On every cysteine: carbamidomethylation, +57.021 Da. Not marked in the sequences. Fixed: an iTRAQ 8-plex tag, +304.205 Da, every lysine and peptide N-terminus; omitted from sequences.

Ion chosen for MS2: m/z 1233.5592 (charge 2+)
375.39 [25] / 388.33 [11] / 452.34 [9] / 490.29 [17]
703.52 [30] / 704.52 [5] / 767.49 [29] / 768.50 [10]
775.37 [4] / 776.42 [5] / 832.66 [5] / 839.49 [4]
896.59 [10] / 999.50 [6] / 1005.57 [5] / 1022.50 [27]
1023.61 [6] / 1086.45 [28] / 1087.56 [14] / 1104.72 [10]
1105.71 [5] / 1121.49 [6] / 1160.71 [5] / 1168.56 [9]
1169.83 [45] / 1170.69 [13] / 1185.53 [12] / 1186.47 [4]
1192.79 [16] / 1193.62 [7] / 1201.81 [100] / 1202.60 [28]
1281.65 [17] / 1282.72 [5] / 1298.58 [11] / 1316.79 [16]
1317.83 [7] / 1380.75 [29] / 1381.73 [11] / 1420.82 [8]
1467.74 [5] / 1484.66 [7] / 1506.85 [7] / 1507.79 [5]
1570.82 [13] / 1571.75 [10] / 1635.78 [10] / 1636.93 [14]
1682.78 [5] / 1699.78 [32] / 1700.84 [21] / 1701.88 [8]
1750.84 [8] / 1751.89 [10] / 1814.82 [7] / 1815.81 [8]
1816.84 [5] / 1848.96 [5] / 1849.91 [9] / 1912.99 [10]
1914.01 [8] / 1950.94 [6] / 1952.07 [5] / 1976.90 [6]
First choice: M[Oxidation]TVDESGQLVSCSM[Oxidation]DDTVR
Probability: 0.99
Modifications: oxidation on M1 and oxidation on M14
Formula: C90[13C]7H164N27[15N]O40S3
Monoisotopic mass: 2465.1027 Da
Backbone bonds with an ion: 11 of 18
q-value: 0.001
Protein match: WD repeat-containing protein 1 (Wdr1, Q5RKI0)
Protein positions: 371-389
Precursor neutral mass: 2465.104 Da
Annotation: 375.39 y3 | 490.29 y4 | 839.49 y7 | 999.50 y8 | 1086.45 y9 | 1185.53 y10 | 1298.58 y11 | 1570.82 y14 | 1699.78 y15 | 1814.82 y16 | 452.34 b1 | 767.49 b4 | 896.59 b5 | 1168.56 b8 | 1281.65 b9 | 1380.75 b10 | 1467.74 b11 | 1976.90 b15 | 1682.78 y15-NH3 | 1022.50 b7-H2O | 768.50 b4 iso1 | 1023.61 b7-H2O iso1 | 1087.56 y9 iso1 | 1186.47 y10 iso1 | 1282.72 b9 iso1 | 1381.73 b10 iso1 | 1571.75 y14 iso1 | 1700.84 y15 iso1 | 1815.81 y16 iso1

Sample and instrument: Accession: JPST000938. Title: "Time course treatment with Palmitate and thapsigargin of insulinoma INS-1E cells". Source species: Rattus rattus. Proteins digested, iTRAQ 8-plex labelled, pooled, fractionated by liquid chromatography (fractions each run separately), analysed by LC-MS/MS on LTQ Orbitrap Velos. Conditions of this sample: material: INS-1E insulinoma cells; strain: INS-1E. Proteolytic enzyme: trypsin. Acquisition: CID on LTQ Orbitrap Velos. Fragment masses are of low resolution, good to about 0.5 m/z.